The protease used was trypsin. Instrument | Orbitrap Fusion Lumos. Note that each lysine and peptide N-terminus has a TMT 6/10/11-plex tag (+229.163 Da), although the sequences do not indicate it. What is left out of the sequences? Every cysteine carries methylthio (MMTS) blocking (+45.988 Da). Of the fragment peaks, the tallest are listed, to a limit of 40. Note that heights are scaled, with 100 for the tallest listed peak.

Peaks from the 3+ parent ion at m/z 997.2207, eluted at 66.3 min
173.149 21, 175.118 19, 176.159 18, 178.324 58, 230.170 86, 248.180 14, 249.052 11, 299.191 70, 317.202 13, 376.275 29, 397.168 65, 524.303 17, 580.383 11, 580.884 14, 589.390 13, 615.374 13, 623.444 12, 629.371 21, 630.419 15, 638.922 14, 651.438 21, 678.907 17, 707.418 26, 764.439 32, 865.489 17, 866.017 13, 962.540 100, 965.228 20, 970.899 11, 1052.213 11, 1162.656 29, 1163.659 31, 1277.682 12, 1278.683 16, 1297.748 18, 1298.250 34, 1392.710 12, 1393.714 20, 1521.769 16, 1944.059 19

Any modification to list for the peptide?
Yes - phosphorylation on S1.

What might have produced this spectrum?
S(ph)PPKVPIVIQDDSLPTGPPPQIR
Confidence: firm

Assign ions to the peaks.
175.118 y1
707.418 y6
764.439 y7
865.489 y8
962.540 y9
1162.656 y11
1277.682 y12
1392.710 y13
397.168 b1
524.303 b5^2
629.371 b7^2
678.907 b8^2
580.383 b7-H3PO4^2
651.438 int(PPKV)
230.170 tag ion
580.884 b7-H3PO4^2 13C
1163.659 y11 13C
1278.683 y12 13C
1393.714 y13 13C

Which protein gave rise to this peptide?
SUZ RNA-binding domain-containing (Szrd1, Q6NXN1), residues 39 to 61.

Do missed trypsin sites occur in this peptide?
The enzyme failed to cut after K4, giving a count of 1.